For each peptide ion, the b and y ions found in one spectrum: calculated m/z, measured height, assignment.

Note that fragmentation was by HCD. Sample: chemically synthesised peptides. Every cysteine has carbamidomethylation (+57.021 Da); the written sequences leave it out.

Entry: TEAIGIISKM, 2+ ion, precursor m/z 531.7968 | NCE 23
m/z: 961.539, intensity: 3, annotation: y9
m/z: 913.535, intensity: 10, annotation: b9
m/z: 832.496, intensity: 100, annotation: y8
m/z: 785.440, intensity: 6, annotation: b8
m/z: 761.459, intensity: 31, annotation: y7
m/z: 698.408, intensity: 10, annotation: b7
m/z: 648.375, intensity: 80, annotation: y6
m/z: 591.353, intensity: 8, annotation: y5
m/z: 585.324, intensity: 23, annotation: b6
m/z: 481.273, intensity: 1, annotation: y9²⁺
m/z: 478.269, intensity: 23, annotation: y4
m/z: 472.240, intensity: 7, annotation: b5
m/z: 457.271, intensity: 5, annotation: b9²⁺
m/z: 416.752, intensity: 3, annotation: y8²⁺
m/z: 415.219, intensity: 23, annotation: b4
m/z: 365.185, intensity: 18, annotation: y3
m/z: 302.135, intensity: 54, annotation: b3
m/z: 278.153, intensity: 8, annotation: y2
m/z: 231.098, intensity: 73, annotation: b2
m/z: 150.058, intensity: 11, annotation: y1

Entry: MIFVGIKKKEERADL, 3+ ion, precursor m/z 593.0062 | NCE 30
m/z: 1116.637, intensity: 2, annotation: y9
m/z: 988.542, intensity: 3, annotation: y8
m/z: 860.447, intensity: 4, annotation: y7
m/z: 823.485, intensity: 16, annotation: y14²⁺
m/z: 766.943, intensity: 100, annotation: y13²⁺
m/z: 732.352, intensity: 3, annotation: y6
m/z: 693.409, intensity: 23, annotation: y12²⁺
m/z: 643.875, intensity: 25, annotation: y11²⁺
m/z: 615.364, intensity: 2, annotation: y10²⁺
m/z: 603.310, intensity: 3, annotation: y5
m/z: 558.822, intensity: 4, annotation: y9²⁺
m/z: 494.775, intensity: 1, annotation: y8²⁺
m/z: 491.269, intensity: 1, annotation: b4
m/z: 474.267, intensity: 2, annotation: y4
m/z: 430.727, intensity: 1, annotation: y7²⁺
m/z: 392.200, intensity: 6, annotation: b3
m/z: 245.132, intensity: 20, annotation: b2
m/z: 132.102, intensity: 2, annotation: y1

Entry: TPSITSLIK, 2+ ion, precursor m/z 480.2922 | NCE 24
m/z: 858.529, intensity: 6, annotation: y8
m/z: 761.477, intensity: 51, annotation: y7
m/z: 700.388, intensity: 4, annotation: b7
m/z: 674.445, intensity: 9, annotation: y6
m/z: 561.361, intensity: 18, annotation: y5
m/z: 429.768, intensity: 100, annotation: y8²⁺
m/z: 399.224, intensity: 5, annotation: b4
m/z: 260.197, intensity: 4, annotation: y2
m/z: 199.108, intensity: 30, annotation: b2
m/z: 147.113, intensity: 15, annotation: y1

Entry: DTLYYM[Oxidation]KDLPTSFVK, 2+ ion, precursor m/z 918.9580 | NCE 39
m/z: 1181.623, intensity: 2, annotation: y10
m/z: 1159.534, intensity: 4, annotation: b9
m/z: 1046.450, intensity: 10, annotation: b8
m/z: 1034.588, intensity: 21, annotation: y9
m/z: 931.423, intensity: 2, annotation: b7
m/z: 906.493, intensity: 26, annotation: y8
m/z: 791.466, intensity: 34, annotation: y7
m/z: 678.382, intensity: 100, annotation: y6
m/z: 656.293, intensity: 8, annotation: b5
m/z: 591.315, intensity: 3, annotation: y10²⁺
m/z: 581.329, intensity: 10, annotation: y5
m/z: 523.729, intensity: 3, annotation: b8²⁺
m/z: 493.229, intensity: 31, annotation: b4
m/z: 480.282, intensity: 26, annotation: y4
m/z: 393.250, intensity: 19, annotation: y3
m/z: 330.166, intensity: 78, annotation: b3
m/z: 246.181, intensity: 40, annotation: y2
m/z: 217.082, intensity: 80, annotation: b2
m/z: 147.113, intensity: 64, annotation: y1

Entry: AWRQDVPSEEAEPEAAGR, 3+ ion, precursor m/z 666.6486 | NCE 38
m/z: 1398.628, intensity: 3, annotation: b12
m/z: 1269.586, intensity: 2, annotation: b11
m/z: 1242.560, intensity: 3, annotation: y12
m/z: 1198.549, intensity: 7, annotation: b10
m/z: 1145.507, intensity: 6, annotation: y11
m/z: 1069.506, intensity: 10, annotation: b9
m/z: 1058.475, intensity: 4, annotation: y10
m/z: 940.464, intensity: 6, annotation: b8
m/z: 929.432, intensity: 8, annotation: y9
m/z: 853.432, intensity: 1, annotation: b7
m/z: 800.390, intensity: 18, annotation: y8
m/z: 756.379, intensity: 44, annotation: b6
m/z: 729.353, intensity: 16, annotation: y7
m/z: 657.310, intensity: 80, annotation: b5
m/z: 621.784, intensity: 1, annotation: y12²⁺
m/z: 600.310, intensity: 100, annotation: y6
m/z: 542.283, intensity: 2, annotation: b4
m/z: 535.257, intensity: 1, annotation: b9²⁺
m/z: 503.257, intensity: 14, annotation: y5
m/z: 427.219, intensity: 1, annotation: b7²⁺
m/z: 414.225, intensity: 5, annotation: b3
m/z: 378.693, intensity: 1, annotation: b6²⁺
m/z: 374.215, intensity: 28, annotation: y4
m/z: 329.159, intensity: 1, annotation: b5²⁺
m/z: 303.178, intensity: 5, annotation: y3
m/z: 300.659, intensity: 16, annotation: y6²⁺
m/z: 258.124, intensity: 2, annotation: b2
m/z: 232.140, intensity: 4, annotation: y2
m/z: 175.119, intensity: 8, annotation: y1

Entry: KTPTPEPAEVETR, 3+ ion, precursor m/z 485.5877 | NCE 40
m/z: 1027.505, intensity: 2, annotation: y9
m/z: 951.478, intensity: 3, annotation: b9
m/z: 930.453, intensity: 2, annotation: y8
m/z: 822.436, intensity: 4, annotation: b8
m/z: 801.410, intensity: 95, annotation: y7
m/z: 704.357, intensity: 95, annotation: y6
m/z: 654.346, intensity: 48, annotation: b6
m/z: 633.320, intensity: 93, annotation: y5
m/z: 525.303, intensity: 4, annotation: b5
m/z: 504.278, intensity: 73, annotation: y4
m/z: 428.250, intensity: 66, annotation: b4
m/z: 405.209, intensity: 43, annotation: y3
m/z: 401.209, intensity: 25, annotation: y7²⁺
m/z: 376.203, intensity: 2, annotation: b7²⁺
m/z: 327.676, intensity: 2, annotation: b6²⁺
m/z: 327.203, intensity: 4, annotation: b3
m/z: 276.167, intensity: 100, annotation: y2
m/z: 263.155, intensity: 4, annotation: b5²⁺
m/z: 252.642, intensity: 2, annotation: y4²⁺
m/z: 230.150, intensity: 12, annotation: b2
m/z: 214.629, intensity: 1, annotation: b4²⁺
m/z: 175.119, intensity: 38, annotation: y1

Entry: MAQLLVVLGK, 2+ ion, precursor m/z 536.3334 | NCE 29
m/z: 940.619, intensity: 54, annotation: y9
m/z: 869.582, intensity: 74, annotation: y8
m/z: 755.448, intensity: 3, annotation: b7
m/z: 741.523, intensity: 100, annotation: y7
m/z: 656.380, intensity: 7, annotation: b6
m/z: 628.439, intensity: 94, annotation: y6
m/z: 557.312, intensity: 7, annotation: b5
m/z: 515.355, intensity: 56, annotation: y5
m/z: 470.813, intensity: 3, annotation: y9²⁺
m/z: 444.228, intensity: 17, annotation: b4
m/z: 435.295, intensity: 8, annotation: y8²⁺
m/z: 416.287, intensity: 55, annotation: y4
m/z: 331.143, intensity: 70, annotation: b3
m/z: 317.218, intensity: 46, annotation: y3
m/z: 314.723, intensity: 3, annotation: y6²⁺
m/z: 204.134, intensity: 35, annotation: y2
m/z: 203.085, intensity: 53, annotation: b2
m/z: 147.113, intensity: 6, annotation: y1

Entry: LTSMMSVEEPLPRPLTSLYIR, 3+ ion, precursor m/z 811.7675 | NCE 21
m/z: 1160.606, intensity: 6, annotation: y20²⁺
m/z: 1110.082, intensity: 55, annotation: y19²⁺
m/z: 1066.566, intensity: 16, annotation: y18²⁺
m/z: 1008.438, intensity: 4, annotation: b9
m/z: 1001.046, intensity: 58, annotation: y17²⁺
m/z: 935.525, intensity: 100, annotation: y16²⁺
m/z: 892.009, intensity: 34, annotation: y15²⁺
m/z: 879.395, intensity: 3, annotation: b8
m/z: 842.475, intensity: 70, annotation: y14²⁺
m/z: 777.954, intensity: 30, annotation: y13²⁺
m/z: 750.352, intensity: 6, annotation: b7
m/z: 713.432, intensity: 37, annotation: y12²⁺
m/z: 664.906, intensity: 1, annotation: y11²⁺
m/z: 651.284, intensity: 5, annotation: b6
m/z: 608.364, intensity: 13, annotation: y10²⁺
m/z: 564.252, intensity: 14, annotation: b5
m/z: 433.212, intensity: 11, annotation: b4
m/z: 302.171, intensity: 9, annotation: b3
m/z: 288.203, intensity: 1, annotation: y2
m/z: 215.139, intensity: 36, annotation: b2
m/z: 175.119, intensity: 3, annotation: y1

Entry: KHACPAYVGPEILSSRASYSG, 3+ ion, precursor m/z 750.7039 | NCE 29
m/z: 1323.654, intensity: 14, annotation: y13
m/z: 1323.651, intensity: 14, annotation: b12
m/z: 1266.632, intensity: 8, annotation: y12
m/z: 1210.567, intensity: 10, annotation: b11
m/z: 1169.580, intensity: 8, annotation: y11
m/z: 1044.520, intensity: 8, annotation: b19²⁺
m/z: 1040.537, intensity: 21, annotation: y10
m/z: 984.472, intensity: 27, annotation: b9
m/z: 962.989, intensity: 11, annotation: b18²⁺
m/z: 957.457, intensity: 4, annotation: y18²⁺
m/z: 927.453, intensity: 100, annotation: y9
m/z: 927.451, intensity: 100, annotation: b8
m/z: 919.473, intensity: 6, annotation: b17²⁺
m/z: 828.382, intensity: 24, annotation: b7
m/z: 814.369, intensity: 68, annotation: y8
m/z: 727.337, intensity: 16, annotation: y7
m/z: 718.871, intensity: 10, annotation: b13²⁺
m/z: 665.319, intensity: 9, annotation: b6
m/z: 662.331, intensity: 20, annotation: y13²⁺
m/z: 662.329, intensity: 20, annotation: b12²⁺
m/z: 640.305, intensity: 8, annotation: y6
m/z: 633.820, intensity: 15, annotation: y12²⁺
m/z: 605.787, intensity: 31, annotation: b11²⁺
m/z: 541.266, intensity: 3, annotation: b10²⁺
m/z: 497.229, intensity: 11, annotation: b4
m/z: 492.740, intensity: 10, annotation: b9²⁺
m/z: 464.230, intensity: 7, annotation: y9²⁺
m/z: 464.229, intensity: 7, annotation: b8²⁺
m/z: 414.695, intensity: 12, annotation: b7²⁺
m/z: 337.198, intensity: 3, annotation: b3
m/z: 333.163, intensity: 5, annotation: b6²⁺
m/z: 326.135, intensity: 5, annotation: y3
m/z: 266.161, intensity: 4, annotation: b2
m/z: 163.071, intensity: 21, annotation: y2